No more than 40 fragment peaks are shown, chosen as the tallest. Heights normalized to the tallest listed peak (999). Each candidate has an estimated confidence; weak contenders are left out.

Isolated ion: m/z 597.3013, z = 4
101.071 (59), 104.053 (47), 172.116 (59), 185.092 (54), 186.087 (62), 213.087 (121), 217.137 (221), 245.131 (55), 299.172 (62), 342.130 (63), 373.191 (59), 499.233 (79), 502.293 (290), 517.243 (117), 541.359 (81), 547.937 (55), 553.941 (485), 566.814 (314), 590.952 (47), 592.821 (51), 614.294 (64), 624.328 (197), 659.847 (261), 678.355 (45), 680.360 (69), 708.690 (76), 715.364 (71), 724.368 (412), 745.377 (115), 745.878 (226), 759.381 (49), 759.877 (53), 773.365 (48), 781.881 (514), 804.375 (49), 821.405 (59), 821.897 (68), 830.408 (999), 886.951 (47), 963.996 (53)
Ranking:
* MIQSGPLPDEADEPHLDRLPR [firm]
PTMs: none | Theoretical neutral mass: 2385.1747 Da | Backbone bonds with an ion: 13 of 20 | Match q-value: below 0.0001 | Protein match: AMP nucleosidase (Amuc_1504, B2UL52) | Taxon: Akkermansia muciniphila | Neutral mass: 2385.176 Da | Residues whose order the peaks leave open: M1-I2, P14-D17, R18-R21
Fragment annotation:
101.071	immonium Q
104.053	immonium M
185.092	internal-PD-CO
213.087	internal-PD
217.137	a2
245.131	b2
342.130	internal-PDE
373.191	b3
499.233	b5-H2O
502.293	y8++
517.243	b5
541.359	y4
553.941	y14+++
566.814	y9++
614.294	b6
624.328	y10++
659.847	y11++
715.364	y12-H2O++
724.368	y12++
773.365	y13-NH3++
781.881	y13++
821.405	y14-H2O++
821.897	y14-NH3++
830.408	y14++
886.951	y15++
963.996	y17++

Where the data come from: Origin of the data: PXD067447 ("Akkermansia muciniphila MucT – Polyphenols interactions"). Organism(s): Akkermansia muciniphila ATCC BAA-835. Sample details: strain: MucT (ATCC BAA-835); material: cells; medium: basal medium; treatment: vehicle control; time: 21 h. Proteolysis: trypsin. MS/MS on Orbitrap Exploris 480, fragmentation by HCD.